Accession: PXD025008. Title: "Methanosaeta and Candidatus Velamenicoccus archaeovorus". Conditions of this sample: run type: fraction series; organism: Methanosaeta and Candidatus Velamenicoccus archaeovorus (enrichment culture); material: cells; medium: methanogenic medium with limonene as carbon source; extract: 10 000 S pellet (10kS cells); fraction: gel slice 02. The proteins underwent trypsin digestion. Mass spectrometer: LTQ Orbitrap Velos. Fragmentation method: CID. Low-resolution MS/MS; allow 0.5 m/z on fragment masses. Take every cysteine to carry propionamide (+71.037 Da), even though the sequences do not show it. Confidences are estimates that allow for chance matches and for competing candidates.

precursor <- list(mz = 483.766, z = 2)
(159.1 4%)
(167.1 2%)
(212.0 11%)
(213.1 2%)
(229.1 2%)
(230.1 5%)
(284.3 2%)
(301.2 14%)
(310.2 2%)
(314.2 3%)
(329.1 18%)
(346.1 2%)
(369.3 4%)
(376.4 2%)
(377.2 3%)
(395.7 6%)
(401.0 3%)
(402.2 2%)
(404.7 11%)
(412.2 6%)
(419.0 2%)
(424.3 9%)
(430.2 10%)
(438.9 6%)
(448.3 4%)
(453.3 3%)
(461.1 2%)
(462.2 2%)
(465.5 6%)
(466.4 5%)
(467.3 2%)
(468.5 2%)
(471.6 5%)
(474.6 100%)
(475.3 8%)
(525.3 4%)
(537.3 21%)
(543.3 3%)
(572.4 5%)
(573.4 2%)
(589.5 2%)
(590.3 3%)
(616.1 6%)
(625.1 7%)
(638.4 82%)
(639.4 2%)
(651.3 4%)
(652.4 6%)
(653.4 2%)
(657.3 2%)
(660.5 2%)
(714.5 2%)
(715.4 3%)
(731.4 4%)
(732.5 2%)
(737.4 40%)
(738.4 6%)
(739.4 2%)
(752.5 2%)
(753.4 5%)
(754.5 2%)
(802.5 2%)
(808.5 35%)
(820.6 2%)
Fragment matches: 310.2: y2, 424.3: y3, 537.3: y4, 638.4: y5, 737.4: y6, 808.5: y7, 404.7: y7^2+, 448.3: y8^2+, 159.1: b2, 230.1: b3, 329.1: b4, 430.2: b5, 543.3: b6, 657.3: b7, 212.0: b3-H2O, 412.2: b5-H2O, 525.3: b6-H2O, 301.2: a4, 474.6: p-H2O^2+, 738.4: y6 M+1
ID: ASAVTINYK
ID confidence: 0.99
Runners-up: nothing close
Calculated monoisotopic mass: 965.5182 Da
Intensity explained: 73%
Backbone bonds with an ion: 7 of 8
Residues the ladder does not order: Y8-K9